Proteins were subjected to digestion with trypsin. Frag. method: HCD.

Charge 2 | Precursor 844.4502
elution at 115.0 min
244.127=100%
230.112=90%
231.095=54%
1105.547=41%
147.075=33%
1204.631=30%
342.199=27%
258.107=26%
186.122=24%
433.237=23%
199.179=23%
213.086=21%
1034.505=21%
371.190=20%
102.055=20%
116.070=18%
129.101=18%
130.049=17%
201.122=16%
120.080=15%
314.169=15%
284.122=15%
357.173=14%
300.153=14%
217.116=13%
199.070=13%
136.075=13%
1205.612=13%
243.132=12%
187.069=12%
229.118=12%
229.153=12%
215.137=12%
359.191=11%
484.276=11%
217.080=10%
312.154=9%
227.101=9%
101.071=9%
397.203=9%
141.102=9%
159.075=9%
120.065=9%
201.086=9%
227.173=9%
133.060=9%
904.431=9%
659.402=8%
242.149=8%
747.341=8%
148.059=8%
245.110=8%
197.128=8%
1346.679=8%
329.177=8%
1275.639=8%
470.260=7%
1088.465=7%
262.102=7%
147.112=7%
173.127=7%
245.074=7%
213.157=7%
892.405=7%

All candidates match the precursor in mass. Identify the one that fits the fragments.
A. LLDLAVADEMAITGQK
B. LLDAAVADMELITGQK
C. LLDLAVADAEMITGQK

Pick B, LLDAAVADMELITGQK. Count of matched b and y ions: 5 for A, 11 for B and 5 for C.

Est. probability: 99%
Labelled peaks: imm(Q) (101.071) | imm(E) (102.055) | y1-H2O+ (129.101) | y1+ (147.112) | a2+ (199.179) | b2+ (227.173) | int AAV (242.149) | int DAA (258.107) | int LDA (300.153) | b3+ (342.199) | int DAAV (357.173) | int LDAA (371.190) | y4+ (433.237) | b5+ (484.276) | y6+ (659.402) | y9+ (1034.505) | y10+ (1105.547) | y11+ (1204.631) | y12+ (1275.639) | y13+ (1346.679)